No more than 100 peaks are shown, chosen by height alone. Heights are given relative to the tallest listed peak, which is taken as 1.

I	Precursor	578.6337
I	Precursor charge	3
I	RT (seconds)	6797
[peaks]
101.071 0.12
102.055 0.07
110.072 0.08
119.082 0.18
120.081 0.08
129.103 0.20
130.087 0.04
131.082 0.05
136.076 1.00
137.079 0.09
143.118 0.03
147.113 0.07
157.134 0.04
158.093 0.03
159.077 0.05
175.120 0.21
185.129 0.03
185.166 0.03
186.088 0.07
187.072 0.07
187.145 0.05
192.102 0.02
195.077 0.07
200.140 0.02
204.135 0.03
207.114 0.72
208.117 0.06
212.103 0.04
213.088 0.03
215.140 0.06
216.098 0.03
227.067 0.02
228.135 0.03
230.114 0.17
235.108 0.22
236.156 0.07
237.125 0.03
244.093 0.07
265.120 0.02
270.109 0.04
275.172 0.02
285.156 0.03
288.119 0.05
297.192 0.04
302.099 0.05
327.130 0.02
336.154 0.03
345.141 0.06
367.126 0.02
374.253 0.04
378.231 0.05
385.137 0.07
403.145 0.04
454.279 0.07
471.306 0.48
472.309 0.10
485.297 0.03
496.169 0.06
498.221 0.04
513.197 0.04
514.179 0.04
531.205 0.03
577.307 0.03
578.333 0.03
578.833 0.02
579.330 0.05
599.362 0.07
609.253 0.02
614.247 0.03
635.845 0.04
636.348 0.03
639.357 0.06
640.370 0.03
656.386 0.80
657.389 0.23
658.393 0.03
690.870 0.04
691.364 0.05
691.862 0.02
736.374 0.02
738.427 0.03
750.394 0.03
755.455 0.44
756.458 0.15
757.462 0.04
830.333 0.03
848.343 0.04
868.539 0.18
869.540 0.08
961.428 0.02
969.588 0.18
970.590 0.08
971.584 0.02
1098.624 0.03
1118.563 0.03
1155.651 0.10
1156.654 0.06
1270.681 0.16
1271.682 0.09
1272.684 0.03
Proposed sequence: AYTQDGETLVGQPAKR
Certainty: almost certain
Modified residues: none
Molecular formula: C74H120N22O26
Monoisotopic mass: 1732.8744 Da
Precursor mass error: +2.8 ppm
Bonds covered: 13 of 15
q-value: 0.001
Measured neutral mass: 1732.879 Da
Peptide ends: one end was not made by the enzyme
Fragment annotation:
- immonium Q, 101.071
- immonium E, 102.055
- immonium Y, 136.076
- immonium Y isotope, 137.079
- y1-NH3, 158.093
- int(GE-CO), 159.077
- y1, 175.120
- int(GQ), 186.088
- int(GE), 187.072
- int(TL-CO), 187.145
- int(AK), 200.140
- a2, 207.114
- a2 isotope, 208.117
- int(TQ-H2O), 212.103
- int(TL), 215.140
- int(QD-CO), 216.098
- int(TQ), 230.114
- b2, 235.108
- y4++, 236.156
- int(YT-CO), 237.125
- int(QD), 244.093
- int(YT), 265.120
- int(GET-H2O), 270.109
- int(VGQ), 285.156
- int(GET), 288.119
- int(PAK), 297.192
- int(DGE), 302.099
- int(TQD-H2O), 327.130
- b3, 336.154
- int(TQD), 345.141
- y3, 374.253
- y7++, 378.231
- int(DGET), 403.145
- y4-NH3, 454.279
- y4, 471.306
- y4 isotope, 472.309
- y9++, 485.297
- y5, 599.362
- y12++, 635.845
- y12++ isotope, 636.348
- y6-NH3, 639.357
- y6, 656.386
- y6 isotope, 657.389
- y6 2nd isotope, 658.393
- y13-H2O++, 690.870
- y13-NH3++, 691.364
- y13-NH3++ isotope, 691.862
- y7-NH3, 738.427
- y14++, 750.394
- y7, 755.455
- y7 isotope, 756.458
- y7 2nd isotope, 757.462
- b8-H2O, 848.343
- y8, 868.539
- y8 isotope, 869.540
- b9-H2O, 961.428
- y9, 969.588
- y9 isotope, 970.590
- y10, 1098.624
- y11, 1155.651
- y11 isotope, 1156.654
- y12, 1270.681
- y12 isotope, 1271.682
- y12 2nd isotope, 1272.684

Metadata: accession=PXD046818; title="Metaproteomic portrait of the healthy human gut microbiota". Sample conditions: organism: human gut metagenome; material: feces; clinical group: healthy. Digested with trypsin. The instrument in this experiment was orbitrap; ions were fragmented by HCD.